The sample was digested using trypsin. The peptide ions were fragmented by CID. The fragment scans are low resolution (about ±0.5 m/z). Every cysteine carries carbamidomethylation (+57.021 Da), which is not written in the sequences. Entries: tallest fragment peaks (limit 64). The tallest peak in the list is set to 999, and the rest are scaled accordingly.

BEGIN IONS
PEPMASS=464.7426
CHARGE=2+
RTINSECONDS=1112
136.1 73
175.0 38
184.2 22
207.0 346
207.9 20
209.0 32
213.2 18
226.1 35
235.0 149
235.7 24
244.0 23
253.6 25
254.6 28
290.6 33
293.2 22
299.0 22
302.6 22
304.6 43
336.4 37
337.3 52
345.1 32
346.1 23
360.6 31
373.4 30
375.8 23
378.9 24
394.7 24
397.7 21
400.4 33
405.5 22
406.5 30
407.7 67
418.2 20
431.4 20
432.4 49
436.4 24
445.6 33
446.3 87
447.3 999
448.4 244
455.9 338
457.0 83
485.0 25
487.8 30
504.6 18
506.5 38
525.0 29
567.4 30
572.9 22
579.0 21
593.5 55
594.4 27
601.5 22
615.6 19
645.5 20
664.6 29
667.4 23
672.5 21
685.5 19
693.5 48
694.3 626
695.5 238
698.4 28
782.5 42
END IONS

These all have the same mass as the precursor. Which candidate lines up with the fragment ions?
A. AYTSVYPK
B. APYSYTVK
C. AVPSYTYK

A.

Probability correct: 0.99
Peak assignments:
* 506.5 = y4
* 593.5 = y5
* 694.3 = y6
* 235.0 = b2
* 336.4 = b3
* 685.5 = b6
* 782.5 = b7
* 667.4 = b6-H2O
* 207.0 = a2
* 455.9 = p-H2O^2
* 594.4 = y5+i
* 695.5 = y6+i